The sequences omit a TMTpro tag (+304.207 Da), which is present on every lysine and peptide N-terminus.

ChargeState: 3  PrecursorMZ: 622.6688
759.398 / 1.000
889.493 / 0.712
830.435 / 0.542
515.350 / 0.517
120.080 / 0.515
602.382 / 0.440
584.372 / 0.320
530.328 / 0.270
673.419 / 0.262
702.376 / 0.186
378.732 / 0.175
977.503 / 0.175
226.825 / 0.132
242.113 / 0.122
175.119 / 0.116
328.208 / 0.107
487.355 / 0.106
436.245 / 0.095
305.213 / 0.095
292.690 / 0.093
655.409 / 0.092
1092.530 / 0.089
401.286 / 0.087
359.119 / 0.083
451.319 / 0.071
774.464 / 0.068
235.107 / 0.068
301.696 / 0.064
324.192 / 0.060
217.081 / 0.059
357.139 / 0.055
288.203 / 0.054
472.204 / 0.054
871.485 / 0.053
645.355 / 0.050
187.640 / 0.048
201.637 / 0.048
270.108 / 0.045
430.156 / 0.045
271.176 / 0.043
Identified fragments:
- 175.119: y1
- 288.203: y2
- 401.286: y3
- 530.328: y4
- 645.355: y5
- 702.376: y6
- 759.398: y7
- 830.435: y8
- 977.503: y9
- 1092.530: y10
- 515.350: b2
- 602.382: b3
- 673.419: b4
- 774.464: b5
- 889.493: b6
- 271.176: y2-NH3
- 584.372: b3-H2O
- 655.409: b4-H2O
- 871.485: b6-H2O
- 487.355: a2
- 217.081: internal TD
- 359.119: internal GGDE
- 120.080: Imm-F
- 305.213: cleaved tag
Possible peptides: {"PISATDFAGGDEIIR": "99%"}
Monoisotopic mass: 1864.9855 Da
Share of listed intensity explained: 82%
Cleavages seen: 13 of 14
Source protein: PorV/PorQ family protein (Bd3145, Q6MIL0)
Organism: Bdellovibrio bacteriovorus

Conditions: The protein sample was treated with trypsin for digestion. Data acquired on Orbitrap Fusion Lumos.